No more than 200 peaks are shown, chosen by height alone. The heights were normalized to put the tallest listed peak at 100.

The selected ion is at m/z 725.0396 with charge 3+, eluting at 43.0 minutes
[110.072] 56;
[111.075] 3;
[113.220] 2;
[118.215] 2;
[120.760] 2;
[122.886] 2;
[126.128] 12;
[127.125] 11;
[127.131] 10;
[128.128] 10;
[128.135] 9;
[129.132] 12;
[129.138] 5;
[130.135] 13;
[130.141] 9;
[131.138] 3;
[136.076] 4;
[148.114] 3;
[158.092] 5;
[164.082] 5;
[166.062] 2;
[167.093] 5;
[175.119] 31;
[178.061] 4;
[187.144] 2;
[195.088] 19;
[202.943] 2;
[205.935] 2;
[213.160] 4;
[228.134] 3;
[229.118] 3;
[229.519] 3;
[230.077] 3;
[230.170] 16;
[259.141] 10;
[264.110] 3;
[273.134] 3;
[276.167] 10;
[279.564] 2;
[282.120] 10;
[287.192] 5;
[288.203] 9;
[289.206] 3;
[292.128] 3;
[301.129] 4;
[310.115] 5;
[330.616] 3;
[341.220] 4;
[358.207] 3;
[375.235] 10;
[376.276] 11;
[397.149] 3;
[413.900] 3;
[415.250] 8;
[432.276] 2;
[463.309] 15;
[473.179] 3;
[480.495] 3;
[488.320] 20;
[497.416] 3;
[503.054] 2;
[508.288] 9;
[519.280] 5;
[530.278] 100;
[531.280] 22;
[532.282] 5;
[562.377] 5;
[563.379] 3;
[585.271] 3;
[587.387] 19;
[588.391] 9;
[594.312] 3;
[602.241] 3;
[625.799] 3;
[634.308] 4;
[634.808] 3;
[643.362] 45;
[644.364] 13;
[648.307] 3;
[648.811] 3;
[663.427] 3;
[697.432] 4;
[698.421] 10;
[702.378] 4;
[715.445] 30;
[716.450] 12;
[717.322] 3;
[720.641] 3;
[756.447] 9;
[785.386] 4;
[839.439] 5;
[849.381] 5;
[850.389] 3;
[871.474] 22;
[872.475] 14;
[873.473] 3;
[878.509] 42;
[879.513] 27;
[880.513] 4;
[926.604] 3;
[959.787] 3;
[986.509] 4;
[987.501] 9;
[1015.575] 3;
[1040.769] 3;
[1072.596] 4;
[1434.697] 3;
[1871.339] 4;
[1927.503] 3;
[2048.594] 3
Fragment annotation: 110.072 [H immonium], 111.075 [H immonium M+1], 126.128 [reporter], 127.125 [reporter], 127.131 [reporter], 128.128 [reporter], 128.135 [reporter], 129.132 [reporter], 129.138 [reporter], 130.135 [reporter], 130.141 [reporter], 131.138 [reporter], 136.076 [Y immonium], 158.092 [y1-NH3], 167.093 [GH-CO internal], 175.119 [y1], 195.088 [GH internal], 213.160 [VI internal], 228.134 [QV internal], 229.118 [DL internal], 230.170 [cleaved tag], 259.141 [y2-NH3], 273.134 [HY-CO internal], 276.167 [y2], 287.192 [b1], 292.128 [YQ internal], 301.129 [HY internal], 310.115 [N[Deamidated]GH internal], 341.220 [QVI internal], 358.207 [y3-NH3], 375.235 [y3], 415.250 [b2], 473.179 [N[Deamidated]GHY internal], 488.320 [y4], 508.288 [y8(2+)], 530.278 [b3], 531.280 [b3 M+1], 532.282 [b3 M+2], 587.387 [y5], 588.391 [y5 M+1], 594.312 [y10(2+)], 643.362 [b4], 644.364 [b4 M+1], 648.307 [b10(2+)], 648.811 [b10(2+) M+1], 697.432 [y6-H2O], 698.421 [y6-NH3], 715.445 [y6], 716.450 [y6 M+1], 756.447 [b5], 871.474 [b6], 872.475 [b6 M+1], 873.473 [b6 M+2], 878.509 [y7], 879.513 [y7 M+1], 880.513 [y7 M+2], 986.509 [b7], 1015.575 [y8], 1072.596 [y9]
Likeliest peptide: [TMT6plex]-GQDLIDN[Deamidated]N[Deamidated]GHYQVIVTR (99%)
Modified residues: a TMT 6/10/11-plex tag on the N-terminus, deamidation on N7 and deamidation on N8 | Monoisotopic mass: 2172.1014 Da | Precursor mass error: -2.0 ppm | Cleavages seen: 16 of 16 | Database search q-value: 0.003 | From protein: Titin (Ttn, A2ASS6) | Location: 32853-32869 | Taxon: Mus musculus

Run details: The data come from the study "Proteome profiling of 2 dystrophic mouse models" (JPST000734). organism=Mus musculus. The sample: strain: C57BL/6 background; material: tibialis anterior muscle; health: mixed: healthy and Duchenne muscular dystrophy models; time: 80 weeks of age; multiplexed genotypes: wild type, mdx, mdx52 (3 mice each); fraction: IEF fraction 05. The sample was digested using trypsin. Which instrument and fragmentation? Q Exactive and HCD.